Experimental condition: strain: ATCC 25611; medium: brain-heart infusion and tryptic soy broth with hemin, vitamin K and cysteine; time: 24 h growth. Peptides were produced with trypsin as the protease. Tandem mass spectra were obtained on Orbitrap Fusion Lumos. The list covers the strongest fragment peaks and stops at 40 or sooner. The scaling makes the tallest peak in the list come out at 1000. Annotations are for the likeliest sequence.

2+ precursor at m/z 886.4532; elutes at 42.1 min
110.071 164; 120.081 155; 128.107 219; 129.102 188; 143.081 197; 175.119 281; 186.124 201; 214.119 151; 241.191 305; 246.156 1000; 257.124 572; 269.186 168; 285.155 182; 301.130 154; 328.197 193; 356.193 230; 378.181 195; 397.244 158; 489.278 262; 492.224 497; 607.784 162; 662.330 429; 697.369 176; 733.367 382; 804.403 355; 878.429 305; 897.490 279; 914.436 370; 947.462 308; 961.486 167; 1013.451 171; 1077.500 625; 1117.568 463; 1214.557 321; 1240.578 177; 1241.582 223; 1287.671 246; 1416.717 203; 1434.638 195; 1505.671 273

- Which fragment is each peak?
  378.181 (y3 +C(+57.02)AK), 492.224 (y4 +N), 662.330 (y6 +GI), 733.367 (y7 +A), 804.403 (y8 +A), 947.462 (y9 +E(+14.02)), 1117.568 (y11 +GL), 1287.671 (y13 +GL), 1416.717 (y14 +E), 143.081 (b2 +AA), 257.124 (b3 +N), 356.193 (b4 +V), 129.102 (y1-H2O), 328.197 (a4), 285.155 (internal ANV)

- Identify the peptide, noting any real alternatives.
  AANVEGLGLE(+14.02)AAGINC(+57.02)AK, probability 90%

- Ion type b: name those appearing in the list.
  b2, b3 and b4.

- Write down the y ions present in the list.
  y3, y4, y6, y7, y8, y9, y11, y13 and y14.

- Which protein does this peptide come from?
  Dihydrolipoyl dehydrogenase (PIOMA14_I_0608, A0A0S3UHW5), residues 271 to 288 (shared; other genes: 1).

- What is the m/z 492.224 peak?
  The peak at m/z 492.224 is assigned to y4, which represents the last 4 residues (NCAK), charge 1+.